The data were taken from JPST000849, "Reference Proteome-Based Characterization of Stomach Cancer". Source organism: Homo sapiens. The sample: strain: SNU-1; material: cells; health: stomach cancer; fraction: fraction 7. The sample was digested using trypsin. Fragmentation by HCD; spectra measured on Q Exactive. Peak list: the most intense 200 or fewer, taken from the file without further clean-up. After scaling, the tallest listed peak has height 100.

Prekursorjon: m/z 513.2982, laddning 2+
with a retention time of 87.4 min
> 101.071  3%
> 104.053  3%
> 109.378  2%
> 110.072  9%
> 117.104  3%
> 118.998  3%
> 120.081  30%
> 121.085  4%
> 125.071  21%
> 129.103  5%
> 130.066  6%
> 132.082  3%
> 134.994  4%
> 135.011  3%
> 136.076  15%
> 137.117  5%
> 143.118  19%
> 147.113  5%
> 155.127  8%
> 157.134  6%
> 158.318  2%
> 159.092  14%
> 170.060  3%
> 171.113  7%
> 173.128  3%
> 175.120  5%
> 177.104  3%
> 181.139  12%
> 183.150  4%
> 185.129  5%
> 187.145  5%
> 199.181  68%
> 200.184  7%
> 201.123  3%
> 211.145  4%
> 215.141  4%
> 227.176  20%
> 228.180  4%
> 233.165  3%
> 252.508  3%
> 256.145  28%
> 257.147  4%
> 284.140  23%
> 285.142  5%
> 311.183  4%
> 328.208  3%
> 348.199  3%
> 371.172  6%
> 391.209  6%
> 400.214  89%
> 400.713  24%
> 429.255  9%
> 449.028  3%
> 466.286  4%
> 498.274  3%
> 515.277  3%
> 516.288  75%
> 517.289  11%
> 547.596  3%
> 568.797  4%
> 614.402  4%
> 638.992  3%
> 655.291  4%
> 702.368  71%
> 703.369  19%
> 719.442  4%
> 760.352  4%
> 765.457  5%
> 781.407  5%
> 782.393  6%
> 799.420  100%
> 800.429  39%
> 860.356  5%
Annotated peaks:
mz,ion
181.139,y1
328.208,y2
429.255,y3
516.288,y4
702.368,y5
799.420,y6
400.214,y6²⁺
227.176,b2
311.183,y2-NH3
498.274,y4-H2O
781.407,y6-H2O
782.393,y6-NH3
391.209,y6-H2O²⁺
199.181,a2
183.150,int LP-CO
211.145,int LP
256.145,int PW-CO
284.140,int PW
371.172,int PWS
120.081,imm F
159.092,imm W
121.085,imm F M+1
200.184,a2 M+1
228.180,b2 M+1
257.147,int PW-CO M+1
285.142,int PW M+1
400.713,y6²⁺ M+1
517.289,y4 M+1
703.369,y5 M+1
800.429,y6 M+1
What it could be:
1) ILPWSTFR[Label:13C(6)] (0.99)
Modifications: a heavy SILAC label on R8
Chemical formula: C44[13C]6H74N12O11
Precursor error: +1.7 ppm
Bonds covered: 6 of 7
Protein match: DNA-directed RNA polymerase II subunit RPB1 (POLR2A, P24928)
Position in protein: 476-483
Protein's organism: Homo sapiens
Order not fixed by the main ion series: none